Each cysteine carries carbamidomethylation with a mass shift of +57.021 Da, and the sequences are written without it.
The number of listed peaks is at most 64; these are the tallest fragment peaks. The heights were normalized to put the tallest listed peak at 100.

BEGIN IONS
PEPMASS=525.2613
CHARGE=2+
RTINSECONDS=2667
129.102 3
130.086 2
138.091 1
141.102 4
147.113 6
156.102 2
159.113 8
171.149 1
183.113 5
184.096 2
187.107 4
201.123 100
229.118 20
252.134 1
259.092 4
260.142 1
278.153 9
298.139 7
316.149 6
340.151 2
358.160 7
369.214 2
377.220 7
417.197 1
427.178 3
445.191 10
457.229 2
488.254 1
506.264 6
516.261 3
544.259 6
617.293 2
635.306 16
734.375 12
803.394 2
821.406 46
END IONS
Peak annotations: 147.113 y1+ | 278.153 y2+ | 377.220 y3+ | 506.264 y4+ | 635.306 y5+ | 734.375 y6+ | 821.406 y7+ | 229.118 b2+ | 316.149 b3+ | 544.259 b5+ | 129.102 y1-H2O+ | 130.086 y1-NH3+ | 260.142 y2-H2O+ | 488.254 y4-H2O+ | 617.293 y5-H2O+ | 803.394 y7-H2O+ | 298.139 b3-H2O+ | 201.123 a2+ | 516.261 precursor-H2O++ | 159.113 int SV-CO | 187.107 int SV | 259.092 int EE | 340.151 int VEE-H2O | 358.160 int VEE | 445.191 int SVEE | 457.229 int VEEV
Putative peptide: DLSVEEVMK, 99%
PTMs: none | Formula: C44H76N10O17S | Calculated mass: 1048.5111 Da | Error: -2.9 ppm | Bonds covered: 7 of 8 | Source protein: Uncharacterized protein KIAA1143 (KIAA1143, Q96AT1) | Protein positions: 66-74 | Species: Homo sapiens | Measured neutral mass: 1048.508 Da

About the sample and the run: Source species: Homo sapiens. Peptide fragmentation: HCD.